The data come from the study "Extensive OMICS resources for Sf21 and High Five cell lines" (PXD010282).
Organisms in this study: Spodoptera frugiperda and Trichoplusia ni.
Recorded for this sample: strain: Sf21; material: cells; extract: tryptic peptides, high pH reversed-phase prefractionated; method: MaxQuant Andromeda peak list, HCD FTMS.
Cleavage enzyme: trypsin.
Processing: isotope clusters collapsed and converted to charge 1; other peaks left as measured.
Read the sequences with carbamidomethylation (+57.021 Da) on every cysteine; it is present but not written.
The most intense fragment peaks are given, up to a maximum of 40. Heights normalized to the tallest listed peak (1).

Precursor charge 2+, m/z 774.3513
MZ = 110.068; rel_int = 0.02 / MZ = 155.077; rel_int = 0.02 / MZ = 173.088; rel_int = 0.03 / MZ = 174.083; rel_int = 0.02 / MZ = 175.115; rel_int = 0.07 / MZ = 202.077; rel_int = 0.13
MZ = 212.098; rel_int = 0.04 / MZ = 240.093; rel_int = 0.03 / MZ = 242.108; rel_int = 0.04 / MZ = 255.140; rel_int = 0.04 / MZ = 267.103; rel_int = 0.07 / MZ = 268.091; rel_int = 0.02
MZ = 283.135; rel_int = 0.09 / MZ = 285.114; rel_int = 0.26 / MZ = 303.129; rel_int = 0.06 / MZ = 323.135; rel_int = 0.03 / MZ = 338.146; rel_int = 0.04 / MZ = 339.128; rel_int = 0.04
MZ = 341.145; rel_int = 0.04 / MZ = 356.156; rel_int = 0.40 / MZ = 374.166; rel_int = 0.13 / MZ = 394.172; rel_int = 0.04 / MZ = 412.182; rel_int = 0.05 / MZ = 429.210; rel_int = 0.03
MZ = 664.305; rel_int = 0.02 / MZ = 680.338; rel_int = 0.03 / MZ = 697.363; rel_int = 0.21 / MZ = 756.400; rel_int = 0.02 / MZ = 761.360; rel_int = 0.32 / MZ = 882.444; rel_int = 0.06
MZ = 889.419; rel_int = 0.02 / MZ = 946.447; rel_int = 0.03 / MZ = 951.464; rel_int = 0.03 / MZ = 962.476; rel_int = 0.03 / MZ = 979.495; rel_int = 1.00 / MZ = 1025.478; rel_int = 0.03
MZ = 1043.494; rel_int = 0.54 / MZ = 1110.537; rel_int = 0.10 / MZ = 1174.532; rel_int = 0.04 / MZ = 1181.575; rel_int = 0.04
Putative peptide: NSTAMPGGAPPSM(ox)ASR
Assignment confidence: 90%
PTMs: oxidation on M13; Chemical formula: C61H102N20O23S2; Theoretical neutral mass: 1546.6868 Da; Precursor mass error: +0.8 ppm; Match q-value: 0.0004; Neutral mass: 1546.688 Da; Residues whose order the peaks leave open: N1-T3, G8-A9, P11-R16
Peak identities:
ion	m/z
y_11-CH4SO	979.495
y_11	1043.494
b_4-H2O	356.156
y_7	761.360
y_7-CH4SO	697.363
b_4	374.166
y_12-CH4SO	1110.537
y_10-CH4SO	882.444
b_3	303.129
y_13-CH4SO	1181.575
y_12	1174.532
y_10	946.447
y_11-H2O	1025.478
y_6	664.305
y_9	889.419